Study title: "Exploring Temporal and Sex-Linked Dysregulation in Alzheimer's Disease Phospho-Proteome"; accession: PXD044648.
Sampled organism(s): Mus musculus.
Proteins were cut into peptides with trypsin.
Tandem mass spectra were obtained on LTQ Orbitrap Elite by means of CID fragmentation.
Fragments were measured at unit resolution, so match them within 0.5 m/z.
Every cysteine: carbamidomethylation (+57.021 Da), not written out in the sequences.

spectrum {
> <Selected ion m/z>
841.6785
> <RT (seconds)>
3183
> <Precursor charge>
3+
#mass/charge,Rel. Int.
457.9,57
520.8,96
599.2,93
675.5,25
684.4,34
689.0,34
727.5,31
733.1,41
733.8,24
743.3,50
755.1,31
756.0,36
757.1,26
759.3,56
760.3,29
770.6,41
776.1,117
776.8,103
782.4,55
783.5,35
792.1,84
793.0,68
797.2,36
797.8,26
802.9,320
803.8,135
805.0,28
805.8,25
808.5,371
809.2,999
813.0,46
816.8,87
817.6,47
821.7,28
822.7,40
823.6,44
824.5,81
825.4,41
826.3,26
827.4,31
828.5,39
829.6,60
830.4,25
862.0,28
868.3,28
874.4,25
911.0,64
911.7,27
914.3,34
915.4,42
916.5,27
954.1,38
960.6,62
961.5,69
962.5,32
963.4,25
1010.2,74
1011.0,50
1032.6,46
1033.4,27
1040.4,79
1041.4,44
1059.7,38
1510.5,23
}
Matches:
1. SS[+79.9663]PVNNHSS[+79.9663]PSQTPALCPPETR: 0.20
2. SS[+79.9663]PVNNHSSPSQT[+79.9663]PALCPPETR: 0.15
3. S[+79.9663]SPVNNHSS[+79.9663]PSQTPALCPPETR: 0.10
4. S[+79.9663]SPVNNHSSPSQT[+79.9663]PALCPPETR: 0.10
The doubt is over which residue is modified.
Marked peaks (top candidate):
y9^2	520.8
y5	599.2
y13^2	727.5
y6	759.3
y6 iso1	760.3
p-H3PO4^3	809.2
y9	1040.4
y9 iso1	1041.4